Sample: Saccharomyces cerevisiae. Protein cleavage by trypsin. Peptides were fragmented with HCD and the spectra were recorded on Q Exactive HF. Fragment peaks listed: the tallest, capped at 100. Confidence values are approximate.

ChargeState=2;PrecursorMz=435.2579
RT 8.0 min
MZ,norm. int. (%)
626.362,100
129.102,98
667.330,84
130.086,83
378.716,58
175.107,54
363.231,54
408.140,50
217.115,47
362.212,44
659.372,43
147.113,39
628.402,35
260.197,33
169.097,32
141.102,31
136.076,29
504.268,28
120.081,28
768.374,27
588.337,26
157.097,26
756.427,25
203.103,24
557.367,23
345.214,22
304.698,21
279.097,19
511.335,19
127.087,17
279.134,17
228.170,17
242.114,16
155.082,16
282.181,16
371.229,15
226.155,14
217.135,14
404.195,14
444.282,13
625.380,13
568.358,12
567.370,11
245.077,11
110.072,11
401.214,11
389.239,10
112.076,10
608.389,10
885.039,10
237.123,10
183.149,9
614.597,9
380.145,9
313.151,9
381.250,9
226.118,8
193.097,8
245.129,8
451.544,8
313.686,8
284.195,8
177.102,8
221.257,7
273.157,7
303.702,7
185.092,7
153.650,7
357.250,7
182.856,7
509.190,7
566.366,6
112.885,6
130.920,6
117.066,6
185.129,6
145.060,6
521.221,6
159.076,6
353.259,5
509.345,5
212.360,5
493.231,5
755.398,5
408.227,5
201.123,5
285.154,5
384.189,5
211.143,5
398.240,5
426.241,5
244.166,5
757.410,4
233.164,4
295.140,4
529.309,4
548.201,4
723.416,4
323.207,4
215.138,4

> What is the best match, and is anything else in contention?
IPAGSSPLK
Conf.: very high

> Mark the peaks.
147.113 → y1
260.197 → y2
357.250 → y3
444.282 → y4
588.337 → y6
659.372 → y7
756.427 → y8
378.716 → y8 2+
211.143 → b2
282.181 → b3
426.241 → b5
129.102 → y1-H2O
130.086 → y1-NH3
408.227 → b5-H2O
183.149 → a2
398.240 → a5
226.118 → internal PAG
313.151 → internal PAGS

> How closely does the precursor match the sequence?
-0.7 ppm, based on a calculated m/z of 435.2582.

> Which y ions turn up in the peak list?
y1, y2, y3, y4, y6, y7 and y8.

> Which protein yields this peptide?
H/ACA ribonucleoprotein complex subunit CBF5 (CBF5, P33322), residues 42 to 50.